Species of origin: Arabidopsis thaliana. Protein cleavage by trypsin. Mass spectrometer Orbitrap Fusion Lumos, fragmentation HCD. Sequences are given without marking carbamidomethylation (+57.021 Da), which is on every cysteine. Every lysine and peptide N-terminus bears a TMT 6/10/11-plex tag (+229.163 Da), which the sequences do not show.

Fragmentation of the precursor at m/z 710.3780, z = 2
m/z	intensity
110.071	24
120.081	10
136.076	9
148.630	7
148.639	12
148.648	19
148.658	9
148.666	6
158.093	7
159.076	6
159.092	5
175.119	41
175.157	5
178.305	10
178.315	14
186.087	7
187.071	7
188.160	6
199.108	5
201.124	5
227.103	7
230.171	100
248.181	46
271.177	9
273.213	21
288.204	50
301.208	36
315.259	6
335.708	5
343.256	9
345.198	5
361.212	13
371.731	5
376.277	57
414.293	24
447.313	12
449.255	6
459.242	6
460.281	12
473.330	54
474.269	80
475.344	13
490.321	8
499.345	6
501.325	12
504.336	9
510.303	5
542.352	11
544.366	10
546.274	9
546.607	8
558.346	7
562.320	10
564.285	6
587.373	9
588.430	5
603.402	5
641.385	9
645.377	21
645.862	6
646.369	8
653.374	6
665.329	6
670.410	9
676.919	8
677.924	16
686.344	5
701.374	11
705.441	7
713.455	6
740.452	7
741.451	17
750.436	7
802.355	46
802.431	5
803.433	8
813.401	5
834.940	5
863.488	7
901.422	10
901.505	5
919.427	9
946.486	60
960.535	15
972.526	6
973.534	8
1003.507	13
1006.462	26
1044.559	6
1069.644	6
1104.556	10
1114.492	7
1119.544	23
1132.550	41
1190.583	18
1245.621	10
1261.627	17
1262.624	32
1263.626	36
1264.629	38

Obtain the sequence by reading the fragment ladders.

A neutral mass of 1418.741 Da follows from the precursor at m/z 710.3780 with charge 2+.

y ions read from the C-terminal end; the starting point is water plus a proton (19.018):
y1 175.119: +156.101 = R
y2 288.204: +113.085 = L/I
y? 474.269: +186.065 = a mass that would fit W, or A + D, or E + G
y? 919.427: +445.158 = residues left unassigned
y? 1006.462: +87.035 = S
y? 1119.544: +113.082 = L/I
Step from the final y ion to the whole peptide (MH+): 300.20 = A with the terminal +229.16

Series: b; read from: N-terminus; start: a proton (1.007):
b1 301.208: +300.201 = A with the terminal +229.16
b2 414.293: +113.085 = L/I
b3 501.325: +87.032 = S
b4 558.346: +57.021 = G
b5 645.377: +87.031 = S
b7 946.486: +301.109 = a mass that would fit D + W
b8 1003.507: +57.021 = G
b9 1132.550: +129.043 = E
From the last b ion up to MH+ less water: 269.19 = a mass that would fit L/I + R

That gives ALSGS(301.109 Da)GELR; these steps do not settle the rest. Any L could be I.

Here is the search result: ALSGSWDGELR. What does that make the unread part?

301.109: WD, 301.106 by calculation
Peptide mass: 1418.736 Da (calculated).

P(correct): 99%
Interpreted peaks: tag ion at 230.171 | y4 at 474.269 | b7 at 946.486 | a3 at 473.330 | y2 at 288.204 | b9 at 1132.550 | y1 at 175.119 | b1 at 301.208 | y9 at 1006.462 | b2 at 414.293 | y10 at 1119.544 | b5 at 645.377 | a1 at 273.213 | b8 at 1003.507 | b3 at 501.325 | precursor-H2O 2+ at 701.374 | y8-H2O at 901.422 | a9 at 1104.556 | y8 at 919.427 | y2-NH3 at 271.177 | y1-NH3 at 158.093 | b4 at 558.346 | W immonium at 159.092